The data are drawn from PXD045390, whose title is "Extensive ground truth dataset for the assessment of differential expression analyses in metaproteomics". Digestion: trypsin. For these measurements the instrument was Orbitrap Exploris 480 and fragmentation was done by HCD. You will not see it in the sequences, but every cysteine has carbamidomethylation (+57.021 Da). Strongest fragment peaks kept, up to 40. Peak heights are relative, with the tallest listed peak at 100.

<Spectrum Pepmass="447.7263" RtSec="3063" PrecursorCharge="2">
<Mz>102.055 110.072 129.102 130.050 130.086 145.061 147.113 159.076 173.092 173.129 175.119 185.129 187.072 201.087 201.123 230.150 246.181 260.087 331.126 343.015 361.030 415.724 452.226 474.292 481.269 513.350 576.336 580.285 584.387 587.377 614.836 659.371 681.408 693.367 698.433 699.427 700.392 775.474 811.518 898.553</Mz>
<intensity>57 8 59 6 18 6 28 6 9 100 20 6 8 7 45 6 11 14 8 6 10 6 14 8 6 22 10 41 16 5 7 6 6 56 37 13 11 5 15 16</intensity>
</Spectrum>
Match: M(ox)CLVEVK, 90%
PTMs: oxidation on M1 | Molecular formula: C37H67N9O12S2 | Precursor neutral mass: 893.438 Da | Residues the ladder does not order: M1-C2, V4-E5
Fragment matches: y1 at 147.113 | y2 at 246.181 | y4 at 474.292 | y5 at 587.377 | y1-H2O at 129.102 | y1-NH3 at 130.086 | p-CH4SO++ at 415.724 | immonium E at 102.055